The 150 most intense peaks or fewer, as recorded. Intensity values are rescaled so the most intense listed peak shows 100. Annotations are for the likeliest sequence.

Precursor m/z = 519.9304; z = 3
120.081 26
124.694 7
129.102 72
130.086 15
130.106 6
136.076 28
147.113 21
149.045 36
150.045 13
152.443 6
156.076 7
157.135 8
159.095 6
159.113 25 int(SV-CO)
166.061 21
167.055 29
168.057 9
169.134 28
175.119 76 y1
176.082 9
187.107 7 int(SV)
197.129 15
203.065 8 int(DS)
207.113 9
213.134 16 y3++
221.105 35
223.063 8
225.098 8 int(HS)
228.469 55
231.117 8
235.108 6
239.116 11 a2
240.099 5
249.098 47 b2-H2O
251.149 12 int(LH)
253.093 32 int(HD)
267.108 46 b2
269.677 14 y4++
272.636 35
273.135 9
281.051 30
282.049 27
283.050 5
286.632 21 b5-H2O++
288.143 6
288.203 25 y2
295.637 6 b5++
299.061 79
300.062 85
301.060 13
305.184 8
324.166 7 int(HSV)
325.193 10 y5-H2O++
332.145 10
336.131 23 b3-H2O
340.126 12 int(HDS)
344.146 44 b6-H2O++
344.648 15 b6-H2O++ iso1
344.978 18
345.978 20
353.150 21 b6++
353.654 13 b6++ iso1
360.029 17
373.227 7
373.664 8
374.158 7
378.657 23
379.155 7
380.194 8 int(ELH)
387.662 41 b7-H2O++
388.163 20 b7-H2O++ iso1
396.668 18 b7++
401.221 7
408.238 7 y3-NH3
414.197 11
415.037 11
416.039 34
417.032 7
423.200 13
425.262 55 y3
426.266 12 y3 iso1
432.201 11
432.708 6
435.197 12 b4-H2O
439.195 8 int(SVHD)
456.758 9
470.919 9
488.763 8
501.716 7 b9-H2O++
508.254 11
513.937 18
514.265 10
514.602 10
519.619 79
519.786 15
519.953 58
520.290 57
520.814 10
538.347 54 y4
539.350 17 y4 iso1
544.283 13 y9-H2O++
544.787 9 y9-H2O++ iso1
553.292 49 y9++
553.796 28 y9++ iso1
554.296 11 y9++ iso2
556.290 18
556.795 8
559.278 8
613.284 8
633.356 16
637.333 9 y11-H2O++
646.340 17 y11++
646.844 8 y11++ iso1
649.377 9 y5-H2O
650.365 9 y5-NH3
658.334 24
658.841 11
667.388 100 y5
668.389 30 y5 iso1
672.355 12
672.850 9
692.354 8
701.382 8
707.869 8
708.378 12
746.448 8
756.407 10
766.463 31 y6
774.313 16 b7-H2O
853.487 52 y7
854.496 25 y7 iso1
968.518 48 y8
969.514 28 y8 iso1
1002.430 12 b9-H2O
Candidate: EHSVHDSVELHLR
Confidence in the match: high
Other possibilities: n/a
Calculated monoisotopic mass: 1556.7696 Da
Precursor mass error: -0.1 ppm
Bond coverage: 10 of 12
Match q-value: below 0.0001
Precursor neutral mass: 1556.769 Da
Order not shown by the fragments: E1-H2, S3-V4

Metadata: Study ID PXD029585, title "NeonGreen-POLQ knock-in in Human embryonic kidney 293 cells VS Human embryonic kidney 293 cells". Species: Homo sapiens. The proteins were cleaved with trypsin. Instrument = Orbitrap Exploris 480; fragmentation = HCD.